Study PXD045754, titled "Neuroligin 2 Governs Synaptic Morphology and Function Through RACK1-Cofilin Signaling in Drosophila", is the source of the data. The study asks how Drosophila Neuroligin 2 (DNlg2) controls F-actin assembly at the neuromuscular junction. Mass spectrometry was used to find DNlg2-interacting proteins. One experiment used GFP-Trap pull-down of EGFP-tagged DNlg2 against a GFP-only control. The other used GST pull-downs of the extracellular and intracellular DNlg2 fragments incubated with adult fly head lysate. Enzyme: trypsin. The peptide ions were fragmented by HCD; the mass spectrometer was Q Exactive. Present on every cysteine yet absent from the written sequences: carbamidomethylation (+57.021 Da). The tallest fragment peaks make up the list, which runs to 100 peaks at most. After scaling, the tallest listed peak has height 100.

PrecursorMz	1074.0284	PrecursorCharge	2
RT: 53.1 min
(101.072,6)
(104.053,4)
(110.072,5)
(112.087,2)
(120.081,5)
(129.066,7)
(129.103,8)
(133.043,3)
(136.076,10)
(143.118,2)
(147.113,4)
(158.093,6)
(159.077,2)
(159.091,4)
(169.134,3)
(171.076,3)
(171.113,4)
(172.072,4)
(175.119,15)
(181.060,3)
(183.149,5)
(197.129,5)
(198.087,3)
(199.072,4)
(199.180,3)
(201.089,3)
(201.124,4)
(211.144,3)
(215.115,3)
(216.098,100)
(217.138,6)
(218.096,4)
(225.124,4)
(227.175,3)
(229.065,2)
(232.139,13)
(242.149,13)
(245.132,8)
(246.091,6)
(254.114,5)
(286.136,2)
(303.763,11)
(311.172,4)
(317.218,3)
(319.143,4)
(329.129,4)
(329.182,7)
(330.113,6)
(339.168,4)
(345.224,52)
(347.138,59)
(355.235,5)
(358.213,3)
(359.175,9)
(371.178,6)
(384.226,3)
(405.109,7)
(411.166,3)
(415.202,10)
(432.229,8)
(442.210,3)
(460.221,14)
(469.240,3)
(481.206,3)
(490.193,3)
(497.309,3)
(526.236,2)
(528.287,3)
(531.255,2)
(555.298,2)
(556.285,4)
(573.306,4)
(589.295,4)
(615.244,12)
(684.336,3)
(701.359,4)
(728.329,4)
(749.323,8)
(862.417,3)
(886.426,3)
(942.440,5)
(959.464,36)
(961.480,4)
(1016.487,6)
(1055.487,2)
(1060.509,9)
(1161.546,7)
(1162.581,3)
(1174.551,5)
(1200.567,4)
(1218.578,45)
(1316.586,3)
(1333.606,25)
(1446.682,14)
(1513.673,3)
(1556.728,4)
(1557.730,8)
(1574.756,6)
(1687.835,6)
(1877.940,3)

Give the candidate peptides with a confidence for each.
#1 TNMLLQLDGTTPICEDIGR (0.99)

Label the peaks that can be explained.
101.07 is immonium Q, 104.05 is immonium M, 112.09 is immonium R-NH3, 133.04 is immonium C(cam), 143.12 is int(IG-CO), 158.09 is y1-NH3, 159.08 is int(GT), 171.11 is int(IG), 175.12 is y1, 183.15 is int(PI-CO), 198.09 is b2-H2O, 199.07 is b2-NH3, 199.18 is int(LL-CO), 211.14 is int(PI), 215.12 is y2-NH3, 216.10 is b2, 217.14 is int(ML-CO), 218.10 is int(NM-CO), 227.18 is int(LL), 232.14 is y2, 242.15 is int(LQ), 245.13 is int(ML), 246.09 is int(NM), 319.14 is a3, 329.13 is b3-H2O, 330.11 is b3-NH3, 345.22 is y3, 347.14 is b3, 355.24 is int(LLQ), 358.21 is int(MLL), 359.18 is int(NML), 371.18 is int(PIC), 405.11 is int(CED), 432.23 is a4, 442.21 is b4-H2O, 460.22 is b4, 555.30 is b5-H2O, 556.29 is b5-NH3, 573.31 is b5, 589.30 is y5, 615.24 is int(PICED), 684.34 is b6-NH3, 701.36 is b6, 728.33 is int(PICEDI), 749.32 is y6, 862.42 is y7, 942.44 is y8-NH3, 959.46 is y8, 1060.51 is y9, 1161.55 is y10, 1200.57 is y11-H2O, 1218.58 is y11, 1316.59 is y12-NH3, 1333.61 is y12, 1446.68 is y13, 1556.73 is y14-H2O, 1557.73 is y14-NH3, 1574.76 is y14

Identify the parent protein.
Mitochondrial-processing peptidase subunit beta (UQCR-C1, Q9VFF0), residues 387 to 405.